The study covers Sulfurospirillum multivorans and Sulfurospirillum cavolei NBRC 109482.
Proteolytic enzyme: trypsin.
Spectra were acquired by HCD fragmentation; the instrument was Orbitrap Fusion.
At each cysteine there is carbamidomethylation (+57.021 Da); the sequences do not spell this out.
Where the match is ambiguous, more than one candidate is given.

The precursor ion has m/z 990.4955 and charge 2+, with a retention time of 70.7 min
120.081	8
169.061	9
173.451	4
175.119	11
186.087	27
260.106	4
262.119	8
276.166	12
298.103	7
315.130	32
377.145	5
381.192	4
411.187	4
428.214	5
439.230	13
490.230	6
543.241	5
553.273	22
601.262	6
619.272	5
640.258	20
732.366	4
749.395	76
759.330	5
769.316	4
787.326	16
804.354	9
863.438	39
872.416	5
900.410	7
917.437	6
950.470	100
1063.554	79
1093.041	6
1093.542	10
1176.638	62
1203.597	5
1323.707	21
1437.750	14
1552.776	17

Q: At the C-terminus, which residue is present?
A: That is arginine (R).

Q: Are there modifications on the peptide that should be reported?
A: Negative.

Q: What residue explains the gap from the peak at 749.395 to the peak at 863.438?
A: Measured gap 114.043 versus residue mass 114.043: a match to asparagine (N).

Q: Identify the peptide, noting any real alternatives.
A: GQELDNFLLSNPVNYTR
Match confidence: 99%
Other possibilities: n/a

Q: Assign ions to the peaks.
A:
* 175.119 = y1 +R
* 276.166 = y2 +T
* 439.230 = y3 +Y
* 553.273 = y4 +N
* 749.395 = y6 +PV
* 863.438 = y7 +N
* 950.470 = y8 +S
* 1063.554 = y9 +L
* 1176.638 = y10 +L
* 1323.707 = y11 +F
* 1437.750 = y12 +N
* 1552.776 = y13 +D
* 186.087 = b2 +GQ
* 315.130 = b3 +E
* 428.214 = b4 +L
* 543.241 = b5 +D
* 804.354 = b7 +NF
* 917.437 = b8 +L
* 732.366 = y6-NH3
* 169.061 = b2-NH3
* 298.103 = b3-NH3
* 411.187 = b4-NH3
* 640.258 = b6-NH3
* 787.326 = b7-NH3
* 900.410 = b8-NH3
* 262.119 = internal-NF
* 377.145 = internal-DNF
* 490.230 = internal-LDNF
* 120.081 = immonium F

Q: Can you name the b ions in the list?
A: b2, b3, b4, b5, b7 and b8.